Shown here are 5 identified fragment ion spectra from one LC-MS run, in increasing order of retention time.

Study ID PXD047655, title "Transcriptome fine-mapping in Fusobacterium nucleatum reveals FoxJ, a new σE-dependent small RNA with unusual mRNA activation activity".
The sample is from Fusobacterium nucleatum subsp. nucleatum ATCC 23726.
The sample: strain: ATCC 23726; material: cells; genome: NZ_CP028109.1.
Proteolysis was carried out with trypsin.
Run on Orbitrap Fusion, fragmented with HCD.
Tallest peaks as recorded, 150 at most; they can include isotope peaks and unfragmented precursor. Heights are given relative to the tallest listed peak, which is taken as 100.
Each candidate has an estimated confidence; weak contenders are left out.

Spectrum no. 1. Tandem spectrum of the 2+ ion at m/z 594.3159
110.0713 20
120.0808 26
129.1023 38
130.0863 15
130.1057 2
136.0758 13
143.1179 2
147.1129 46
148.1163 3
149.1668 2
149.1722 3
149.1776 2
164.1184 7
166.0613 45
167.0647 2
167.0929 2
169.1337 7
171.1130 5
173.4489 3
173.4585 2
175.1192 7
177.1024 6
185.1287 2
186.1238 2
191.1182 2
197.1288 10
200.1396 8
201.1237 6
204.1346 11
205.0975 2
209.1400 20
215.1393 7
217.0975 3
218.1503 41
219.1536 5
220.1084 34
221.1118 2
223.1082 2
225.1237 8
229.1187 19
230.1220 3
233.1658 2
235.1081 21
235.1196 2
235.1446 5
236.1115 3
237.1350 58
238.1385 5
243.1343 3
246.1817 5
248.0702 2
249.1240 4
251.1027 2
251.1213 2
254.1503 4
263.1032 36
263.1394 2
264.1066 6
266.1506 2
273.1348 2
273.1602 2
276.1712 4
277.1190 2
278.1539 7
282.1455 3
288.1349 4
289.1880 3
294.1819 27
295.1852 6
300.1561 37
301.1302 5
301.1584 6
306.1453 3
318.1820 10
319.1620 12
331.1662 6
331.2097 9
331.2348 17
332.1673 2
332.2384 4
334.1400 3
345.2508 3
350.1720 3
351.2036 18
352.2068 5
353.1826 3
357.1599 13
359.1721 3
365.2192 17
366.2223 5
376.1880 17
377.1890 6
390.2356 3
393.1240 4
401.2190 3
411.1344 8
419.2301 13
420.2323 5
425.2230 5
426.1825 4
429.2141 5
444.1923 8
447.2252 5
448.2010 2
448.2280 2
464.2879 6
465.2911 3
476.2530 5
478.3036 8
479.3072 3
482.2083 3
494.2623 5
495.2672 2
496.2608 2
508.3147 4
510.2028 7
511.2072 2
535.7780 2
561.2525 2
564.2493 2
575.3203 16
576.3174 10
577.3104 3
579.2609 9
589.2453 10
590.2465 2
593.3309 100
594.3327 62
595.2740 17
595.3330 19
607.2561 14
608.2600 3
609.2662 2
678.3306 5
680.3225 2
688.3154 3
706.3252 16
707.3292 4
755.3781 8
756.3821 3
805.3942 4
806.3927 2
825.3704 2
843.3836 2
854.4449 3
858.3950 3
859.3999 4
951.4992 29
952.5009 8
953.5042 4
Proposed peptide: VHPVC[+57.0215]SYVVK
Match probability: 99%
PTMs: carbamidomethylation on C5 | Theoretical neutral mass: 1186.6169 Da | Share of listed intensity explained: 28% | From protein: Uncharacterized protein (HMPREF0397_2107, D5RFX2)
Peak assignments: y(1)+ +K (147.11), y(2)+ +V (246.18), y(3)+ +V (345.25), y(4)+ +Y (508.31), y(6)+ +C[+57.0215]S (755.38), y(7)+ +V (854.44), y(8)+ +P (951.50), y(8)++ (476.25), b(2)+ +VH (237.14), b(6)+ (680.32), b(7)+ +Y (843.38), y(1)-H2O+ (129.10), y(1)-NH3+ (130.09), y(9)-H2O++ (535.78), b(7)-H2O+ (825.37), a(2)+ (209.14), SYV internal (350.17), PVC[+57.0215] internal (357.16), C[+57.0215]SY-H2O internal (393.12), C[+57.0215]SY internal (411.13), PVC[+57.0215]S internal (444.19), VC[+57.0215]SY internal (510.20), PVC[+57.0215]SY internal (607.26), PVC[+57.0215]SYV internal (706.33), immonium H (110.07), immonium Y (136.08), y(1)-H2O+ 13C (130.11), y(1)+ 13C (148.12), b(2)+ 13C (238.14), VC[+57.0215]SY internal 13C (511.21), PVC[+57.0215]SY internal 13C (608.26), PVC[+57.0215]SY internal 13C2 (609.27), PVC[+57.0215]SYV internal 13C (707.33), y(6)+ 13C (756.38), y(8)+ 13C (952.50), y(8)+ 13C2 (953.50)

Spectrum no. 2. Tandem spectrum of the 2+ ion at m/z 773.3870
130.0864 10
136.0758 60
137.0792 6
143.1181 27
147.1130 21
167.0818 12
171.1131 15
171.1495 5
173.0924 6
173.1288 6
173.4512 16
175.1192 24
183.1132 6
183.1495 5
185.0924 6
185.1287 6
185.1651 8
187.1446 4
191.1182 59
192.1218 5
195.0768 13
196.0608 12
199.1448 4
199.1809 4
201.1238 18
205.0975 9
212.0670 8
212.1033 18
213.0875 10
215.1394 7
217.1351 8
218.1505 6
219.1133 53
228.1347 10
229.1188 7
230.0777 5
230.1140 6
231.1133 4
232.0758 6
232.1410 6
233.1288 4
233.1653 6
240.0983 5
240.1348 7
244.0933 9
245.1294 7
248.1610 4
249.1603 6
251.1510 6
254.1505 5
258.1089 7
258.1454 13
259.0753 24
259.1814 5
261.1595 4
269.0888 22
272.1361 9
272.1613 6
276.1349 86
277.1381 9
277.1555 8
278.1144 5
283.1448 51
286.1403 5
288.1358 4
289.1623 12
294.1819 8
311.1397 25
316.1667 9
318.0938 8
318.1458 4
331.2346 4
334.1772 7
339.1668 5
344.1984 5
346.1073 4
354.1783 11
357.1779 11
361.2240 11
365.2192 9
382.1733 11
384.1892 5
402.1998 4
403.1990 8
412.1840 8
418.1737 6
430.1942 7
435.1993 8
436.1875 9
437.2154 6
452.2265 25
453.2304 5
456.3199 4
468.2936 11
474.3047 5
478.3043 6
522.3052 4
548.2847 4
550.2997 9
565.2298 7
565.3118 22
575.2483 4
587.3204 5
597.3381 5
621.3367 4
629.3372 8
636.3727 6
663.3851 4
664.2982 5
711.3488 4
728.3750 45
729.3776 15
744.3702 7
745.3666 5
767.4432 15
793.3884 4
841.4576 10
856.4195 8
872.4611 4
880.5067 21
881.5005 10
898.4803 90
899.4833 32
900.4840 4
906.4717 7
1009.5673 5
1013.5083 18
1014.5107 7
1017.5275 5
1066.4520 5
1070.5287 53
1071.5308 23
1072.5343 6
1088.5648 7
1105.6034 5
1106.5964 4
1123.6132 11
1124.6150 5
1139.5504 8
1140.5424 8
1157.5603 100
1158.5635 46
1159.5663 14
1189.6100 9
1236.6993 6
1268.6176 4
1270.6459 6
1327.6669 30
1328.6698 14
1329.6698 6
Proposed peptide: AFGLSGDGLYLYNR
Match probability: 99%
PTMs: none | Theoretical neutral mass: 1544.7623 Da | Share of listed intensity explained: 57% | From protein: Tetratricopeptide repeat protein (HMPREF0397_0107, D5RA72)
Peak assignments: y(1)+ +R (175.12), y(2)+ +N (289.16), y(3)+ +Y (452.23), y(4)+ +L (565.31), y(5)+ +Y (728.38), y(6)+ +L (841.46), y(7)+ +G (898.48), y(8)+ +D (1013.51), y(9)+ +G (1070.53), y(10)+ +S (1157.56), y(11)+ +L (1270.65), y(12)+ +G (1327.67), b(2)+ +AF (219.11), b(3)+ +G (276.13), y(2)-NH3+ (272.14), y(3)-NH3+ (435.20), y(4)-NH3+ (548.28), y(5)-NH3+ (711.35), y(10)-H2O+ (1139.55), y(10)-NH3+ (1140.54), a(2)+ (191.12), GL-CO internal (143.12), GL internal (171.11), LS-CO internal (173.13), LS-H2O internal (183.11), LS internal (201.12), FG internal (205.10), GDG internal (230.08), GLS-H2O internal (240.13), LY-CO internal (249.16), GLS internal (258.15), LY internal (277.16), YN internal (278.11), DGL internal (286.14), GLY internal (334.18), immonium Y (136.08), immonium Y 13C (137.08), a(2)+ 13C (192.12), b(3)+ 13C (277.14), y(3)+ 13C (453.23), y(5)+ 13C (729.38), y(7)+ 13C (899.48), y(7)+ 13C2 (900.48), y(8)+ 13C (1014.51), y(9)+ 13C (1071.53), y(9)+ 13C2 (1072.53), y(10)+ 13C (1158.56), y(10)+ 13C2 (1159.57), y(12)+ 13C (1328.67), y(12)+ 13C2 (1329.67)

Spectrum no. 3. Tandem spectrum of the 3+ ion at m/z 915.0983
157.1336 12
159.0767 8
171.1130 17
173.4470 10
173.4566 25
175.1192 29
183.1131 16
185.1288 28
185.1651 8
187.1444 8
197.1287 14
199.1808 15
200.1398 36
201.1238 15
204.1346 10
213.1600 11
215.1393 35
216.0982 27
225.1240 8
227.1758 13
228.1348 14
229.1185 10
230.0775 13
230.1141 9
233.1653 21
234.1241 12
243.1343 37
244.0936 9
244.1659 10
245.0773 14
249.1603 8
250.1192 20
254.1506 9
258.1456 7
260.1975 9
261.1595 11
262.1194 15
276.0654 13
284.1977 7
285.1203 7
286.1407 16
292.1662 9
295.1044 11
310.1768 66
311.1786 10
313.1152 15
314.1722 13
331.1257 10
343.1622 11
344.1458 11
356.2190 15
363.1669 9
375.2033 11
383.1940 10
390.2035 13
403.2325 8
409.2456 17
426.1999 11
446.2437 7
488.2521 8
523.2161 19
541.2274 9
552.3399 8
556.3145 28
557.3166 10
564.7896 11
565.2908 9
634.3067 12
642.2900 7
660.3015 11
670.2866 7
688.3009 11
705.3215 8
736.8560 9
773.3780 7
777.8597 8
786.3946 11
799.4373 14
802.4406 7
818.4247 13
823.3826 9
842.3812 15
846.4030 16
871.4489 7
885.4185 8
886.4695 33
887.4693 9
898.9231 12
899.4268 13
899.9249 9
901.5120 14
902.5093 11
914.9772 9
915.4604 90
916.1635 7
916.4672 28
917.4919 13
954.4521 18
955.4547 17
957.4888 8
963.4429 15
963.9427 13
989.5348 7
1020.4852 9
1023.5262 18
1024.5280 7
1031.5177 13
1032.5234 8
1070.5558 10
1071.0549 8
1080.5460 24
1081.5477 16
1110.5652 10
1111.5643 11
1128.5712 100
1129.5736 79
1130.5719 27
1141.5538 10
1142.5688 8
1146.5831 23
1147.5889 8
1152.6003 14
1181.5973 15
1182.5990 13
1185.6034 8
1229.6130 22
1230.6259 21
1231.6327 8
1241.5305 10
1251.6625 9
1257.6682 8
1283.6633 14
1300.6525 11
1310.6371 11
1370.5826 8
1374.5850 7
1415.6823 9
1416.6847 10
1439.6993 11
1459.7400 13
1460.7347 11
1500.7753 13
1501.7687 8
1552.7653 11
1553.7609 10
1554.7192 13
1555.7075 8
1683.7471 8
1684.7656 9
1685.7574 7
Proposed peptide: LGDGTNFIEIEDEETGHSSGVFVYK
Match probability: 99%
PTMs: none | Theoretical neutral mass: 2742.2661 Da | Share of listed intensity explained: 26% | From protein: Alpha-2-macroglobulin family protein (HMPREF0397_0223, D5RAI8)
Peak assignments: y(2)+ +YK (310.18), y(3)+ +V (409.25), y(4)+ +F (556.31), y(7)+ +SGV (799.44), y(8)+ +S (886.47), y(9)+ +H (1023.53), y(10)+ +G (1080.55), y(11)+ +T (1181.60), y(12)+ +E (1310.64), y(14)+ +DE (1554.72), y(14)++ (777.86), y(15)+ +E (1683.75), y(15)++ (842.38), y(16)++ +I (898.92), y(17)++ +E (963.44), b(2)+ +LG (171.11), b(3)+ +D (286.14), b(4)+ +G (343.16), b(7)+ +TNF (705.32), y(2)-H2O+ (292.17), b(5)-H2O+ (426.20), b(6)-NH3+ (541.23), b(7)-NH3+ (688.30), a(3)+ (258.15), GDG internal (230.08), GDGT internal (331.13), IEI internal (356.22), TNF internal (363.17), NFI internal (375.20), FIE internal (390.20), GVFV internal (403.23), y(2)+ 13C (311.18), y(4)+ 13C (557.32), y(8)+ 13C (887.47), y(16)++ 13C (899.43), y(16)++ 13C2 (899.92), y(17)++ 13C (963.94), y(9)+ 13C (1024.53), y(10)+ 13C (1081.55), y(11)+ 13C (1182.60)

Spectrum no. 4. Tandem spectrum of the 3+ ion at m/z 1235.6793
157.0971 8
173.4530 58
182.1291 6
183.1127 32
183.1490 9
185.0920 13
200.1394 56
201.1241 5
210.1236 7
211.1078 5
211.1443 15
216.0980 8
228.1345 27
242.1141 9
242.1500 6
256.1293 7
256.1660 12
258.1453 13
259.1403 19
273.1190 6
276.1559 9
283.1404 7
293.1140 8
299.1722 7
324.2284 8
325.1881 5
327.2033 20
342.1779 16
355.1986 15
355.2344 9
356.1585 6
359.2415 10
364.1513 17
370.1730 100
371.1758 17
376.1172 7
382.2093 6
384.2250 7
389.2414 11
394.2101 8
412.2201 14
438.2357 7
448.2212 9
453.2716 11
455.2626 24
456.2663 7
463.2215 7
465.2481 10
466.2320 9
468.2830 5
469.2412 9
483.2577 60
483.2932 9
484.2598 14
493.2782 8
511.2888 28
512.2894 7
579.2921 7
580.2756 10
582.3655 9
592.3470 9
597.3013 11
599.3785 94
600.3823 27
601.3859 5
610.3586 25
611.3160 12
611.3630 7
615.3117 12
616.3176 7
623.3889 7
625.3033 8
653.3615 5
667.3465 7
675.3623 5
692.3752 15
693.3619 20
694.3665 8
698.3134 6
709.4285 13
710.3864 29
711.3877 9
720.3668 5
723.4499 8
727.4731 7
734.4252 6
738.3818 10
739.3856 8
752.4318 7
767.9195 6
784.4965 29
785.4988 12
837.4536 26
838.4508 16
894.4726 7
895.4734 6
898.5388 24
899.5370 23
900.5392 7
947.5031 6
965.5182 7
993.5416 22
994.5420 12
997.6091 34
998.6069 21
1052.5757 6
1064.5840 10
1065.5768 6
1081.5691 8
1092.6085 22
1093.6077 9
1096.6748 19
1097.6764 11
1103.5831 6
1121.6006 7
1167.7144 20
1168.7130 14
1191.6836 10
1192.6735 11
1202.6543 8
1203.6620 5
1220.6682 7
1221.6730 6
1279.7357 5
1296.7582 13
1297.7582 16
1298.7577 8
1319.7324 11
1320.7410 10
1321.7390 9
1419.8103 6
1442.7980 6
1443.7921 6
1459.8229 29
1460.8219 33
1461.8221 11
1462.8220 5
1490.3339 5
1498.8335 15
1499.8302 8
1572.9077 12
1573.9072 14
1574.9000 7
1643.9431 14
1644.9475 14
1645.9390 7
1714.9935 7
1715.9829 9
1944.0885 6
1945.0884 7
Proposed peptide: QVPSGQLPSAVGVVVQNTGTAAAIYEAVVNGKPLIEK
Match probability: 99%
PTMs: none | Theoretical neutral mass: 3704.0149 Da | Share of listed intensity explained: 67% | From protein: Ion-translocating oxidoreductase complex subunit C (rnfC, D5RF80)
Peak assignments: y(2)+ +EK (276.16), y(3)+ +I (389.24), y(5)+ +PL (599.38), y(6)+ +K (727.47), y(7)+ +G (784.50), y(8)+ +N (898.54), y(9)+ +V (997.61), y(10)+ +V (1096.67), y(11)+ +A (1167.71), y(12)+ +E (1296.76), y(13)+ +Y (1459.82), y(14)+ +I (1572.91), y(15)+ +A (1643.94), y(16)+ +A (1714.99), y(19)+ +GTA (1944.09), b(2)+ +QV (228.13), b(3)+ +P (325.19), b(4)+ +S (412.22), b(5)+ +G (469.24), b(6)+ +Q (597.30), b(7)+ +L (710.39), b(9)+ +PS (894.47), b(11)+ +AV (1064.58), b(12)+ +G (1121.60), b(13)+ +V (1220.67), b(14)+ +V (1319.73), y(2)-H2O+ (258.15), y(6)-H2O++ (355.23), y(12)-NH3+ (1279.74), y(13)-NH3+ (1442.80), b(2)-H2O+ (210.12), b(2)-NH3+ (211.11), b(4)-H2O+ (394.21), b(6)-H2O+ (579.29), b(6)-NH3+ (580.28), b(7)-H2O+ (692.38), b(7)-NH3+ (693.36), b(10)-H2O+ (947.50), b(12)-H2O+ (1103.58), b(13)-H2O+ (1202.65), a(2)+ (200.14), a(4)+ (384.23), a(12)+ (1093.61), a(13)+ (1192.67), PSG internal (242.11), PSA internal (256.13), VGV internal (256.17), SGQ internal (273.12), GQL internal (299.17), PLI internal (324.23), VVQ internal (327.20), VQN internal (342.18), PSAV internal (355.20), YEA internal (364.15), PSGQ internal (370.17), PLIE internal (453.27), YEAV internal (463.22), PSGQL internal (483.26), PSAVGV internal (511.29), PSGQ internal 13C (371.18), PSGQL internal 13C (484.26), PSAVGV internal 13C (512.29), y(5)+ 13C (600.38), y(5)+ 13C2 (601.39), b(7)-NH3+ 13C (694.37), b(7)+ 13C (711.39), y(7)+ 13C (785.50), b(9)+ 13C (895.47), y(8)+ 13C (899.54), y(8)+ 13C2 (900.54), y(9)+ 13C (998.61), y(10)+ 13C (1097.68), y(11)+ 13C (1168.71), b(13)-H2O+ 13C (1203.66), b(13)+ 13C (1221.67), y(12)+ 13C (1297.76), y(12)+ 13C2 (1298.76), b(14)+ 13C (1320.74), b(14)+ 13C2 (1321.74), y(13)-NH3+ 13C (1443.79), y(13)+ 13C (1460.82), y(13)+ 13C2 (1461.82), y(13)+ 13C3 (1462.82), y(14)+ 13C (1573.91), y(14)+ 13C2 (1574.90), y(15)+ 13C (1644.95), y(15)+ 13C2 (1645.94), y(16)+ 13C (1715.98), y(19)+ 13C (1945.09)

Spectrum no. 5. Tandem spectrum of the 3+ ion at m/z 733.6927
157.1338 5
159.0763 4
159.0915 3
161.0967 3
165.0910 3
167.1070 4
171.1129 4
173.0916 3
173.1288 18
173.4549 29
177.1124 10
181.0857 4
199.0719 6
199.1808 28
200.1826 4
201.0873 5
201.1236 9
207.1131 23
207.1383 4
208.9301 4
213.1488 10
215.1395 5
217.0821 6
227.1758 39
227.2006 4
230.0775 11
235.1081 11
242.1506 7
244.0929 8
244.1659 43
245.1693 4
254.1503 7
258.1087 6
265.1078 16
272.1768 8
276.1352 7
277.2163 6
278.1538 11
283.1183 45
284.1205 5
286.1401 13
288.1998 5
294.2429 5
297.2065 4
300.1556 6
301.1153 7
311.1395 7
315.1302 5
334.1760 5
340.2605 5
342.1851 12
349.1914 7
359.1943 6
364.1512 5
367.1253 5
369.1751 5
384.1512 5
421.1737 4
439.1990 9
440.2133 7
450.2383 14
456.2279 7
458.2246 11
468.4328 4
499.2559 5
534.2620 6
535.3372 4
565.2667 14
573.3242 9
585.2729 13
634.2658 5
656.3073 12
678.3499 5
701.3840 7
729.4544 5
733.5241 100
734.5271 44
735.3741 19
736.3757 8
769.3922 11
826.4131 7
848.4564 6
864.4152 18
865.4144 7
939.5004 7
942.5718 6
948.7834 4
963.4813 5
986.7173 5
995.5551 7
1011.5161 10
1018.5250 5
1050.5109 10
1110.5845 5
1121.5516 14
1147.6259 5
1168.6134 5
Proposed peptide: DNATMQIDTVVYFQITDPK
Match probability: 90%
PTMs: none | Theoretical neutral mass: 2198.0565 Da | Share of listed intensity explained: 12% | From protein: SPFH/Band 7/PHB domain protein (HMPREF0397_1662, D5REM7)
Peak assignments: y(2)+ +PK (244.17), y(3)+ +D (359.19), y(5)+ +IT (573.32), y(6)+ +Q (701.38), y(7)+ +F (848.46), y(8)+ +Y (1011.52), y(9)+ +V (1110.58), b(2)+ +DN (230.08), b(3)+ +A (301.12), b(4)-H2O+ (384.15), y(2)+ 13C (245.17)